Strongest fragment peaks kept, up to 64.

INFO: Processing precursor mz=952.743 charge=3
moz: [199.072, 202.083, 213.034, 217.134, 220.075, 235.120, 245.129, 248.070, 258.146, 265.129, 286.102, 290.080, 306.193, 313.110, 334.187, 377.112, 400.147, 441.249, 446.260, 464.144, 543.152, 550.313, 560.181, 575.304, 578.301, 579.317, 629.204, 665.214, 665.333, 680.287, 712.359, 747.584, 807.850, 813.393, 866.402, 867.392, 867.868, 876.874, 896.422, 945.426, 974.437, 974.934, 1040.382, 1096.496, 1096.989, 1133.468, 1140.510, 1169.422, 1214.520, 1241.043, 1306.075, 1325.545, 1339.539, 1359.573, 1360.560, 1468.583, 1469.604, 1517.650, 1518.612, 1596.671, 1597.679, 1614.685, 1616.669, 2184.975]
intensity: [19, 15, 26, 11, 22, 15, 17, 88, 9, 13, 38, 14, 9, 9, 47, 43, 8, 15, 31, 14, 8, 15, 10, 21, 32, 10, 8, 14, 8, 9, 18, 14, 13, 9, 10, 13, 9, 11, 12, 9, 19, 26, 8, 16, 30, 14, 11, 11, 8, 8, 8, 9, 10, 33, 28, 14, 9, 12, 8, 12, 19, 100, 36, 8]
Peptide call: SC[Carbamidomethyl]ESNSPFPVHPGTPEC[Carbamidomethyl]C[Carbamidomethyl]THEGLEK (99%)
Chemical formula: C118H178N34O43S3 | Share of listed intensity explained: 60% | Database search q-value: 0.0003 | Species: Bos taurus
Peak annotations:
int SN	202.083
int PF-CO	217.134
a2	220.075
int HP	235.120
int PF	245.129
b2	248.070
y2-H2O	258.146
int C[Carbamidomethyl]E	290.080
int PVH	334.187
b3	377.112
int PFPV	441.249
y4	446.260
b4	464.144
b5-H2O	560.181
y5	575.304
b6	665.214
y11++	680.287
y6	712.359
y14++	807.850
y15-NH3++	867.868
y17++	974.437
y17++ iso1	974.934
y19++	1096.496
y19++ iso1	1096.989
y9	1133.468
y11	1359.573
y14-H2O	1596.671
y14-H2O iso1	1597.679
y14	1614.685

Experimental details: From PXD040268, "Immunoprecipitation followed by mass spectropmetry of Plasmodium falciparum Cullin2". Derived from Plasmodium falciparum 3D7. Sample conditions: material: asexual blood-stage parasites (saponin-isolated); genotype: PfCullin-2-cDDHA knock-in (HA-tagged); treatment: bait PfCullin-2-HA; extract: anti-HA immunoprecipitate. Digestion enzyme: trypsin. Data were collected with HCD fragmentation on Q Exactive HF.